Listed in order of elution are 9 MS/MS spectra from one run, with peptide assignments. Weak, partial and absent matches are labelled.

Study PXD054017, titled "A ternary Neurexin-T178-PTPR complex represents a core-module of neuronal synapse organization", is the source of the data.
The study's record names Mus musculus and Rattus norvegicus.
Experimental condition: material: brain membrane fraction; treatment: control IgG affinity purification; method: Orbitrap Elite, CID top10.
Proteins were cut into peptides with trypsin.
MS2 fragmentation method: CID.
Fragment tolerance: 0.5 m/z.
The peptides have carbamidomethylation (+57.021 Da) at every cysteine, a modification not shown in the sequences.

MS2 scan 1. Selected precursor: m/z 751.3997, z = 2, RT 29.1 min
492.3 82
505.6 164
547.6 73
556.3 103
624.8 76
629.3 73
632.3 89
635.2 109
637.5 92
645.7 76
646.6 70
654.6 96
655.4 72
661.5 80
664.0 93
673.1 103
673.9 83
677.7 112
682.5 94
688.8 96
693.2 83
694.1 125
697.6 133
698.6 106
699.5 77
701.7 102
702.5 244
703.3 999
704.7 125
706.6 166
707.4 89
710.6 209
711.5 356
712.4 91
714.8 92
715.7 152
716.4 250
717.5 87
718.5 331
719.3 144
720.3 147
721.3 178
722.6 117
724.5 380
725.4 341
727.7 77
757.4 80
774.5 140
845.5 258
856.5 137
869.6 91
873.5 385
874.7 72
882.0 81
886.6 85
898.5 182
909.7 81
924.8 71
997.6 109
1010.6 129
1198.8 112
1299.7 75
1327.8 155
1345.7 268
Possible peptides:
  RFSNVGLVHTSER [99%]
Calculated monoisotopic mass: 1500.7797 Da; Explained intensity: 23%; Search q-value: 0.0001; Neutral mass: 1500.785 Da
Peak assignments:
492.3 82 y4
505.6 164 unknown
547.6 73 unknown
556.3 103 y10++ or b10++
624.8 76 unknown
629.3 73 y5
632.3 89 unknown
635.2 109 unknown
637.5 92 unknown
645.7 76 unknown
646.6 70 unknown
654.6 96 unknown
655.4 72 unknown
661.5 80 b6
664.0 93 unknown
673.1 103 unknown
673.9 83 unknown
677.7 112 unknown
682.5 94 unknown
688.8 96 unknown
693.2 83 unknown
694.1 125 unknown
697.6 133 unknown
698.6 106 unknown
699.5 77 unknown
701.7 102 unknown
702.5 244 unknown
703.3 999 unknown
704.7 125 unknown
706.6 166 unknown
707.4 89 unknown
710.6 209 unknown
711.5 356 unknown
712.4 91 unknown
714.8 92 unknown
715.7 152 unknown
716.4 250 unknown
717.5 87 unknown
718.5 331 unknown
719.3 144 unknown
720.3 147 unknown
721.3 178 unknown
722.6 117 unknown
724.5 380 unknown
725.4 341 unknown
727.7 77 unknown
757.4 80 b7-NH3
774.5 140 b7
845.5 258 unknown
856.5 137 b8-NH3
869.6 91 unknown
873.5 385 b8
874.7 72 b8 isotope
882.0 81 unknown
886.6 85 unknown
898.5 182 y8
909.7 81 unknown
924.8 71 unknown
997.6 109 y9
1010.6 129 b9
1198.8 112 y11 or b11
1299.7 75 a12
1327.8 155 b12
1345.7 268 y12

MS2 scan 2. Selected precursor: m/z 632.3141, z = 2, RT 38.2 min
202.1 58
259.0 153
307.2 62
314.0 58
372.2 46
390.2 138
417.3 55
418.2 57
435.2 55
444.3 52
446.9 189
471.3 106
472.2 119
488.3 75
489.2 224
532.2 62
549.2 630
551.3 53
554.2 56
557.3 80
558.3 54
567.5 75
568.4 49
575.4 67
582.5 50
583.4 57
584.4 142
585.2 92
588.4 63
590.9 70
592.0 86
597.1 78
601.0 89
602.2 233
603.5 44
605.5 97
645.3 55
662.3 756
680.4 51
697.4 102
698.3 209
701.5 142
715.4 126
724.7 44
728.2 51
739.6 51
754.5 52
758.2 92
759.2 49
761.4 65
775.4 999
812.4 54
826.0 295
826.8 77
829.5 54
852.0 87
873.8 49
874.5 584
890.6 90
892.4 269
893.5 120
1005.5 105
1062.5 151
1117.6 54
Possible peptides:
  NSGMVILNQCK [99%]
Calculated monoisotopic mass: 1262.6111 Da; Explained intensity: 63%; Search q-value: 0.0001; Neutral mass: 1262.614 Da
Peak assignments:
202.1 58 b2
259.0 153 b3
307.2 62 y2
314.0 58 unknown
372.2 46 b4-H2O
390.2 138 b4
417.3 55 unknown
418.2 57 y3-NH3
435.2 55 y3
444.3 52 unknown
446.9 189 unknown
471.3 106 b5-H2O
472.2 119 b5-NH3
488.3 75 unknown
489.2 224 b5
532.2 62 y4-NH3
549.2 630 y4
551.3 53 unknown
554.2 56 unknown
557.3 80 unknown
558.3 54 unknown
567.5 75 unknown
568.4 49 unknown
575.4 67 y10++
582.5 50 unknown
583.4 57 unknown
584.4 142 b6-H2O
585.2 92 unknown
588.4 63 unknown
590.9 70 unknown
592.0 86 unknown
597.1 78 unknown
601.0 89 unknown
602.2 233 b6
603.5 44 unknown
605.5 97 unknown
645.3 55 y5-NH3
662.3 756 y5
680.4 51 unknown
697.4 102 b7-H2O
698.3 209 b7-NH3
701.5 142 unknown
715.4 126 b7
724.7 44 unknown
728.2 51 unknown
739.6 51 unknown
754.5 52 unknown
758.2 92 unknown
759.2 49 unknown
761.4 65 unknown
775.4 999 y6
812.4 54 b8-NH3
826.0 295 unknown
826.8 77 unknown
829.5 54 b8
852.0 87 unknown
873.8 49 unknown
874.5 584 y7
890.6 90 unknown
892.4 269 unknown
893.5 120 unknown
1005.5 105 y8
1062.5 151 y9
1117.6 54 b10

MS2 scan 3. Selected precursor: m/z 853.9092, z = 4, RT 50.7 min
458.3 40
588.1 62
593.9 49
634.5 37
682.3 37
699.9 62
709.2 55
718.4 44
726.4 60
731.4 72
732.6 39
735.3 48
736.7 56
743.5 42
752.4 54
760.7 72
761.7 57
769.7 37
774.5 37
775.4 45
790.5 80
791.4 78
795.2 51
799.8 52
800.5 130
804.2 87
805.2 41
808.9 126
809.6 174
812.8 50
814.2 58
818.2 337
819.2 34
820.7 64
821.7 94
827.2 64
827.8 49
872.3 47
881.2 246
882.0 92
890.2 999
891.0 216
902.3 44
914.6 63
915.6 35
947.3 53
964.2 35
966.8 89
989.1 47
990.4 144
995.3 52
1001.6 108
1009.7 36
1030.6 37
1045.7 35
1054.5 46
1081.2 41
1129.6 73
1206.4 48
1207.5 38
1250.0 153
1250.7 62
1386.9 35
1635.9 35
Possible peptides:
  SFSSGLQHSLSSSESLPGSPTHSLSPSPTTPCR [90%]
Calculated monoisotopic mass: 3411.6001 Da; Explained intensity: 40%; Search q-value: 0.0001; Neutral mass: 3411.608 Da
Peak assignments:
458.3 40 unknown
588.1 62 unknown
593.9 49 unknown
634.5 37 unknown
682.3 37 unknown
699.9 62 unknown
709.2 55 unknown
718.4 44 unknown
726.4 60 unknown
731.4 72 y6
732.6 39 unknown
735.3 48 unknown
736.7 56 unknown
743.5 42 unknown
752.4 54 unknown
760.7 72 unknown
761.7 57 unknown
769.7 37 unknown
774.5 37 unknown
775.4 45 unknown
790.5 80 unknown
791.4 78 unknown
795.2 51 unknown
799.8 52 unknown
800.5 130 y7-H2O
804.2 87 unknown
805.2 41 unknown
808.9 126 b16-H2O++
809.6 174 unknown
812.8 50 unknown
814.2 58 unknown
818.2 337 y7 or b16++
819.2 34 unknown
820.7 64 unknown
821.7 94 unknown
827.2 64 unknown
827.8 49 unknown
872.3 47 unknown
881.2 246 y17-H2O++
882.0 92 unknown
890.2 999 y17++
891.0 216 unknown
902.3 44 unknown
914.6 63 unknown
915.6 35 unknown
947.3 53 unknown
964.2 35 unknown
966.8 89 unknown
989.1 47 unknown
990.4 144 y19++
995.3 52 unknown
1001.6 108 unknown
1009.7 36 unknown
1030.6 37 unknown
1045.7 35 unknown
1054.5 46 unknown
1081.2 41 unknown
1129.6 73 unknown
1206.4 48 unknown
1207.5 38 unknown
1250.0 153 b25++
1250.7 62 unknown
1386.9 35 unknown
1635.9 35 unknown

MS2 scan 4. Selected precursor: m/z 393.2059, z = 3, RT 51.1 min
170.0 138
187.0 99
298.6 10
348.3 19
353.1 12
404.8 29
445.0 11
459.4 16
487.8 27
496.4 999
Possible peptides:
  WTAPEAIAYR [60%]
  none of these [40%]
Neutral mass: 1176.596 Da
Peak assignments:
170.0 138 y2++
187.0 99 unknown
298.6 10 unknown
348.3 19 unknown
353.1 12 unknown
404.8 29 unknown
445.0 11 unknown
459.4 16 unknown
487.8 27 unknown
496.4 999 y9++

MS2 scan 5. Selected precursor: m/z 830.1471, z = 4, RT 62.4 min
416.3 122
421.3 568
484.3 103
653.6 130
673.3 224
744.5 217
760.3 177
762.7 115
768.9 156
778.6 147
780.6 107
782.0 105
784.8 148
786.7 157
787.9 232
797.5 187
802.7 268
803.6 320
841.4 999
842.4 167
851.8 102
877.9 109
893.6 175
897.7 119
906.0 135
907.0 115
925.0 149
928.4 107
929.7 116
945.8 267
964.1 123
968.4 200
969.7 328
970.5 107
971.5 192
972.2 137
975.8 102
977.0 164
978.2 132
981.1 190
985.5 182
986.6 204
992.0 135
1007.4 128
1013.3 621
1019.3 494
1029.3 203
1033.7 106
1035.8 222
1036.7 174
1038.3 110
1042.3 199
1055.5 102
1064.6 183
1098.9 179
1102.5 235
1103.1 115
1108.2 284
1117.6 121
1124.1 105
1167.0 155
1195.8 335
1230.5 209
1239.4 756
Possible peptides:
  VYMGDSDVYTVHHVVWSVEEGSPAQEAGLR [99%]
Calculated monoisotopic mass: 3316.5459 Da; Explained intensity: 39%; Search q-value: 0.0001; Neutral mass: 3316.559 Da
Peak assignments:
416.3 122 y4
421.3 568 y8++
484.3 103 unknown
653.6 130 unknown
673.3 224 y6
744.5 217 y7
760.3 177 unknown
762.7 115 unknown
768.9 156 unknown
778.6 147 unknown
780.6 107 unknown
782.0 105 unknown
784.8 148 unknown
786.7 157 unknown
787.9 232 unknown
797.5 187 unknown
802.7 268 unknown
803.6 320 unknown
841.4 999 y8
842.4 167 y8 isotope
851.8 102 unknown
877.9 109 unknown
893.6 175 unknown
897.7 119 unknown
906.0 135 unknown
907.0 115 unknown
925.0 149 unknown
928.4 107 y9
929.7 116 unknown
945.8 267 unknown
964.1 123 unknown
968.4 200 b26+++ or y10-NH3
969.7 328 unknown
970.5 107 unknown
971.5 192 unknown
972.2 137 unknown
975.8 102 y27+++ or y18++
977.0 164 unknown
978.2 132 unknown
981.1 190 unknown
985.5 182 y10
986.6 204 unknown
992.0 135 unknown
1007.4 128 unknown
1013.3 621 unknown
1019.3 494 y28+++
1029.3 203 unknown
1033.7 106 unknown
1035.8 222 unknown
1036.7 174 unknown
1038.3 110 b18++
1042.3 199 unknown
1055.5 102 unknown
1064.6 183 unknown
1098.9 179 unknown
1102.5 235 b19++
1103.1 115 unknown
1108.2 284 unknown
1117.6 121 unknown
1124.1 105 unknown
1167.0 155 b20++
1195.8 335 b21++
1230.5 209 b11
1239.4 756 b22++

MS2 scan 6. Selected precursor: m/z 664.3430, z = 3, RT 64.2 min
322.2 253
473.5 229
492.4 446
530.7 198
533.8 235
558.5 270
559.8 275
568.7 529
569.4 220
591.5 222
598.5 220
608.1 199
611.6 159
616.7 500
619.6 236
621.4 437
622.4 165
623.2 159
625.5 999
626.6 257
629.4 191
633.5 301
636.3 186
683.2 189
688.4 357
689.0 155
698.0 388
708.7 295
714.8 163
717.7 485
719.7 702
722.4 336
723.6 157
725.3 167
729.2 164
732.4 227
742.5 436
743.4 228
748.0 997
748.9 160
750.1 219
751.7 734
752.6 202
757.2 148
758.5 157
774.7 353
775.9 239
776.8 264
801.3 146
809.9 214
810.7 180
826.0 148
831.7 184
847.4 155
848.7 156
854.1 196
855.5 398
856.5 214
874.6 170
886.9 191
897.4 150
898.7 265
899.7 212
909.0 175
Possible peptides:
  LSEEVLALNGDQTEGIFR [90%]
Calculated monoisotopic mass: 1990.0007 Da; Explained intensity: 32%; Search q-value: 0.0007; Neutral mass: 1990.007 Da
Peak assignments:
322.2 253 y2
473.5 229 unknown
492.4 446 y4
530.7 198 unknown
533.8 235 unknown
558.5 270 b5
559.8 275 unknown
568.7 529 y10++
569.4 220 unknown
591.5 222 unknown
598.5 220 unknown
608.1 199 unknown
611.6 159 unknown
616.7 500 unknown
619.6 236 unknown
621.4 437 y5
622.4 165 y5 isotope
623.2 159 unknown
625.5 999 y11++
626.6 257 unknown
629.4 191 unknown
633.5 301 unknown
636.3 186 unknown
683.2 189 unknown
688.4 357 unknown
689.0 155 unknown
698.0 388 unknown
708.7 295 unknown
714.8 163 unknown
717.7 485 y13++
719.7 702 unknown
722.4 336 y6
723.6 157 y6 isotope
725.3 167 unknown
729.2 164 unknown
732.4 227 unknown
742.5 436 b7
743.4 228 b7 isotope
748.0 997 unknown
748.9 160 unknown
750.1 219 unknown
751.7 734 unknown
752.6 202 unknown
757.2 148 unknown
758.5 157 unknown
774.7 353 unknown
775.9 239 unknown
776.8 264 unknown
801.3 146 unknown
809.9 214 unknown
810.7 180 unknown
826.0 148 unknown
831.7 184 y15++
847.4 155 unknown
848.7 156 unknown
854.1 196 unknown
855.5 398 b8
856.5 214 b8 isotope
874.6 170 unknown
886.9 191 unknown
897.4 150 unknown
898.7 265 unknown
899.7 212 unknown
909.0 175 b17++

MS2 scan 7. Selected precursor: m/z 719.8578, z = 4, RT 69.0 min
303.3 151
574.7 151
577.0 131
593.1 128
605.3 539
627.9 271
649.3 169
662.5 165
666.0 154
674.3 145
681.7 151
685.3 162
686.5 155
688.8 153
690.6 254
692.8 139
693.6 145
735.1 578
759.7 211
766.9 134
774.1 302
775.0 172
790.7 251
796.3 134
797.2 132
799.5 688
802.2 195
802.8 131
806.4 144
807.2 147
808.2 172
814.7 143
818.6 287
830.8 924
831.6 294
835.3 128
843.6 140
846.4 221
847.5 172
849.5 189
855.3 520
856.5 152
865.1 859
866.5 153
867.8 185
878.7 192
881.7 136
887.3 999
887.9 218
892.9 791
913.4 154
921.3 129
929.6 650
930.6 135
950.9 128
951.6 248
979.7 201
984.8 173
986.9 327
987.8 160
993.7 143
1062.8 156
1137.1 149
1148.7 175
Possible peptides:
  SLLSAQQYQEMEGNLHQLSNPLGYR [99%]
Calculated monoisotopic mass: 2875.3923 Da; Explained intensity: 33%; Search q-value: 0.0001; Neutral mass: 2875.402 Da
Peak assignments:
303.3 151 unknown
574.7 151 unknown
577.0 131 unknown
593.1 128 unknown
605.3 539 y5
627.9 271 unknown
649.3 169 unknown
662.5 165 unknown
666.0 154 unknown
674.3 145 unknown
681.7 151 unknown
685.3 162 unknown
686.5 155 unknown
688.8 153 unknown
690.6 254 unknown
692.8 139 unknown
693.6 145 unknown
735.1 578 y13++
759.7 211 unknown
766.9 134 unknown
774.1 302 unknown
775.0 172 unknown
790.7 251 unknown
796.3 134 unknown
797.2 132 unknown
799.5 688 y14++
802.2 195 unknown
802.8 131 unknown
806.4 144 y7
807.2 147 unknown
808.2 172 unknown
814.7 143 unknown
818.6 287 unknown
830.8 924 unknown
831.6 294 unknown
835.3 128 unknown
843.6 140 unknown
846.4 221 unknown
847.5 172 unknown
849.5 189 unknown
855.3 520 y22+++
856.5 152 unknown
865.1 859 y15++
866.5 153 unknown
867.8 185 unknown
878.7 192 unknown
881.7 136 unknown
887.3 999 unknown
887.9 218 unknown
892.9 791 y23+++
913.4 154 unknown
921.3 129 unknown
929.6 650 y16++
930.6 135 unknown
950.9 128 unknown
951.6 248 unknown
979.7 201 b17++
984.8 173 unknown
986.9 327 unknown
987.8 160 unknown
993.7 143 y17++
1062.8 156 unknown
1137.1 149 unknown
1148.7 175 b10

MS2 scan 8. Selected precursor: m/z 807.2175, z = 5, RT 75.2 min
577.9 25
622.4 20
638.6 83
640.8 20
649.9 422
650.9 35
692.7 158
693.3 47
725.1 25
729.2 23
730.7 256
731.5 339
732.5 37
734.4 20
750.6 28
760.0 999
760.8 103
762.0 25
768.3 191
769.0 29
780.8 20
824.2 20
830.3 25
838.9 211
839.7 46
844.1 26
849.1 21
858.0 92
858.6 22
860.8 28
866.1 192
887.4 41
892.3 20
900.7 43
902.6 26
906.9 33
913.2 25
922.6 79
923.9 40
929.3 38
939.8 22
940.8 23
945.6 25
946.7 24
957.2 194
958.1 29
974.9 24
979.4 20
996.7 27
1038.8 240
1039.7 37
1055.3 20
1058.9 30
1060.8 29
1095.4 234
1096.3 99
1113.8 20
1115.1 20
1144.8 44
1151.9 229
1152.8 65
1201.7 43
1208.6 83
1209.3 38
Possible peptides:
  KDPYGKPVDIWACGVILYILLVGYPPFWDEDQHK [90%]
Calculated monoisotopic mass: 4031.0332 Da; Explained intensity: 68%; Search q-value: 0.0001; Neutral mass: 4031.051 Da
Peak assignments:
577.9 25 unknown
622.4 20 unknown
638.6 83 b17+++
640.8 20 unknown
649.9 422 y10++
650.9 35 unknown
692.7 158 unknown
693.3 47 unknown
725.1 25 unknown
729.2 23 unknown
730.7 256 b19+++
731.5 339 y11++
732.5 37 unknown
734.4 20 unknown
750.6 28 unknown
760.0 999 y12++
760.8 103 unknown
762.0 25 unknown
768.3 191 b20+++ or b7-H2O
769.0 29 unknown
780.8 20 unknown
824.2 20 unknown
830.3 25 unknown
838.9 211 b22+++
839.7 46 unknown
844.1 26 unknown
849.1 21 unknown
858.0 92 b23+++
858.6 22 unknown
860.8 28 unknown
866.1 192 y14++
887.4 41 unknown
892.3 20 unknown
900.7 43 unknown
902.6 26 unknown
906.9 33 unknown
913.2 25 unknown
922.6 79 unknown
923.9 40 unknown
929.3 38 unknown
939.8 22 unknown
940.8 23 unknown
945.6 25 unknown
946.7 24 unknown
957.2 194 b17++ or y7
958.1 29 unknown
974.9 24 unknown
979.4 20 unknown
996.7 27 unknown
1038.8 240 b18++
1039.7 37 unknown
1055.3 20 unknown
1058.9 30 unknown
1060.8 29 unknown
1095.4 234 b19++
1096.3 99 unknown
1113.8 20 unknown
1115.1 20 unknown
1144.8 44 unknown
1151.9 229 b20++
1152.8 65 unknown
1201.7 43 unknown
1208.6 83 b21++
1209.3 38 unknown

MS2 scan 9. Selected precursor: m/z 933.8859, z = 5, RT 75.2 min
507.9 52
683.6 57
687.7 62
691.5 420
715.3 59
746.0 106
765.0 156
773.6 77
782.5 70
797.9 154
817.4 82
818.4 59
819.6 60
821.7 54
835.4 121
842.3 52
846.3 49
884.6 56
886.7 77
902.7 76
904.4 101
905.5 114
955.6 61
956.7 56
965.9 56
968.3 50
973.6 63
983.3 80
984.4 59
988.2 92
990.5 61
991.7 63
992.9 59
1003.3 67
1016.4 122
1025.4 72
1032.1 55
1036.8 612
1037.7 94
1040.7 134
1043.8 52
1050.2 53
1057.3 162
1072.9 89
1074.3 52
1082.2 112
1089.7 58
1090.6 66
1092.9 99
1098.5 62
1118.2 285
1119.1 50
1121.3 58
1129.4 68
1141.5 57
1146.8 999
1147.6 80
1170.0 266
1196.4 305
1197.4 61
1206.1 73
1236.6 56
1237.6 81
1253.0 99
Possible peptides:
  EAYGKPVDIWACGVILYILLVGYPPFWDEDQHKLYQQIK [90%]
Calculated monoisotopic mass: 4664.3818 Da; Explained intensity: 42%; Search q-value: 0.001; Neutral mass: 4664.393 Da
Peak assignments:
507.9 52 unknown
683.6 57 unknown
687.7 62 unknown
691.5 420 unknown
715.3 59 unknown
746.0 106 unknown
765.0 156 unknown
773.6 77 unknown
782.5 70 unknown
797.9 154 y19+++
817.4 82 unknown
818.4 59 unknown
819.6 60 unknown
821.7 54 unknown
835.4 121 unknown
842.3 52 unknown
846.3 49 unknown
884.6 56 unknown
886.7 77 unknown
902.7 76 unknown
904.4 101 unknown
905.5 114 unknown
955.6 61 unknown
956.7 56 unknown
965.9 56 unknown
968.3 50 unknown
973.6 63 b9
983.3 80 unknown
984.4 59 unknown
988.2 92 y15++
990.5 61 unknown
991.7 63 unknown
992.9 59 unknown
1003.3 67 unknown
1016.4 122 unknown
1025.4 72 unknown
1032.1 55 unknown
1036.8 612 y16++
1037.7 94 unknown
1040.7 134 y25+++ or y8-NH3
1043.8 52 unknown
1050.2 53 unknown
1057.3 162 unknown
1072.9 89 unknown
1074.3 52 unknown
1082.2 112 unknown
1089.7 58 unknown
1090.6 66 unknown
1092.9 99 y27+++
1098.5 62 unknown
1118.2 285 y17++
1119.1 50 unknown
1121.3 58 unknown
1129.4 68 unknown
1141.5 57 unknown
1146.8 999 y18++
1147.6 80 unknown
1170.0 266 y29+++
1196.4 305 y19++
1197.4 61 unknown
1206.1 73 unknown
1236.6 56 unknown
1237.6 81 unknown
1253.0 99 y20++